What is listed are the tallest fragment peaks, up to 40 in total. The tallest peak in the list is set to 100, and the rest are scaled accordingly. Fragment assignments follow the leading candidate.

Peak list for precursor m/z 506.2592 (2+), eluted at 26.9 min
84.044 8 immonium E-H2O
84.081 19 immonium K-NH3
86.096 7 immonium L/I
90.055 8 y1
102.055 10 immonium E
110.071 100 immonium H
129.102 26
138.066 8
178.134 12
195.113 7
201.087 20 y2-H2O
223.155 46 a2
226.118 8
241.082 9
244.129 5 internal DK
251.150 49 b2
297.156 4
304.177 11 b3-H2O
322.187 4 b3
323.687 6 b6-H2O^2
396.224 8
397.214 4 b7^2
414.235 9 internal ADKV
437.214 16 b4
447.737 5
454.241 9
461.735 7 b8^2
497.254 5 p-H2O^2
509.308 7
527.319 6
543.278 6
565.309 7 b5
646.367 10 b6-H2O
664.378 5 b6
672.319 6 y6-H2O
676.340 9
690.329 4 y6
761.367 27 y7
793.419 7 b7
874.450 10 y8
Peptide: HLADKVEEA, secure, 99%
Molecular formula: C43H70N12O16; Monoisotopic mass: 1010.5033 Da; Error: +0.6 ppm; Intensity explained: 77%; Backbone bonds with an ion: 8 of 8; Source protein: Protein moonraker (KIAA0753, Q2KHM9)

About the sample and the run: The analysed material came from Homo sapiens. Experimental condition: run type: fraction series; strain: SK-N-MC expressing HLA-A*02:01; material: cells; health: Ewing sarcoma; treatment: interferon gamma; dose: 100 IU/mL; time: 24 h; extract: HLA class I peptides (bb7.2 immunoprecipitation); fraction: 10. There was no protease digestion in this experiment. Precursors were fragmented using HCD; instrument: Orbitrap Fusion.